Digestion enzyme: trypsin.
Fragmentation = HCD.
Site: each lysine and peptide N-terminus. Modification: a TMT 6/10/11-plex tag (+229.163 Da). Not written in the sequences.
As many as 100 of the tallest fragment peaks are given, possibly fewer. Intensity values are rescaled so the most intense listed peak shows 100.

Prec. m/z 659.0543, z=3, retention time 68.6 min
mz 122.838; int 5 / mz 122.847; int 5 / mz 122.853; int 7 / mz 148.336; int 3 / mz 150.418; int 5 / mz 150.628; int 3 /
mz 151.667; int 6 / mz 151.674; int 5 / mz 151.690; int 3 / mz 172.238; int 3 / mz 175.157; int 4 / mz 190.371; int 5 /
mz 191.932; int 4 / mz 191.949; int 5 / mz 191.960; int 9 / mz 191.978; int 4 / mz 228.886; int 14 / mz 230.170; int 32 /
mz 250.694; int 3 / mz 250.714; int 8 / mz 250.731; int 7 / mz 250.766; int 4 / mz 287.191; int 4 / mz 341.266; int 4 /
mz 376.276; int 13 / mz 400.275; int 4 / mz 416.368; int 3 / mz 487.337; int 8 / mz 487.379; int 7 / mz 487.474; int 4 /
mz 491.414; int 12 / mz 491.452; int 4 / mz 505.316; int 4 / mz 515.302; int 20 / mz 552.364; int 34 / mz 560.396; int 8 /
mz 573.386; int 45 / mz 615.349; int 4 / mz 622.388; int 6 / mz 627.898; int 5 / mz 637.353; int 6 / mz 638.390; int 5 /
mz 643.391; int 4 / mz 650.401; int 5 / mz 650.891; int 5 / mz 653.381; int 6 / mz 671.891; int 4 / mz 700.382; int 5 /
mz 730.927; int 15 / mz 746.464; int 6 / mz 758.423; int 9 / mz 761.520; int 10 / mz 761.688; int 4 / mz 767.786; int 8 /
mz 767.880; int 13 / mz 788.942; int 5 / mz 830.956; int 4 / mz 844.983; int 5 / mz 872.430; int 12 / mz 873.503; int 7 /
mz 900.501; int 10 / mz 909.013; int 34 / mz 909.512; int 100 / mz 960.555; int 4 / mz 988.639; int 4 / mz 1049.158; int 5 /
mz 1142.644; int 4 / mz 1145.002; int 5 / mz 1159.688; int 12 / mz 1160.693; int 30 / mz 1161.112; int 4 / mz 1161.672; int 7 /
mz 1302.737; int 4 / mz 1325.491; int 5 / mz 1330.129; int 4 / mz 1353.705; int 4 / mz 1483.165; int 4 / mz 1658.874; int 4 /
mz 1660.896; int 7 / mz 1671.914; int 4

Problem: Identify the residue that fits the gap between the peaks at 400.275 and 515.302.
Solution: The two peaks differ by 115.027; this matches aspartate (D), residue mass 115.027.

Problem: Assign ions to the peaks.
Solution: 376.276 is y1 | 505.316 is y2 | 746.464 is y4 | 552.364 is y5++ | 638.390 is y7++ | 730.927 is y9++ | 844.983 is y11++ | 287.191 is b1 | 400.275 is b2 | 515.302 is b3 | 700.382 is b5 | 872.430 is b7 | 615.349 is b8++ | 671.891 is b9++ | 653.381 is prec-NH3+++ | 230.170 is whole tag

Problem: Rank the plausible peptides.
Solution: GIDNAGDKLQEK
Confidence: firm, 99%
Lower-ranked matches: n/a

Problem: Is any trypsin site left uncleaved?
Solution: Cleavage did not occur after K8; the total is 1.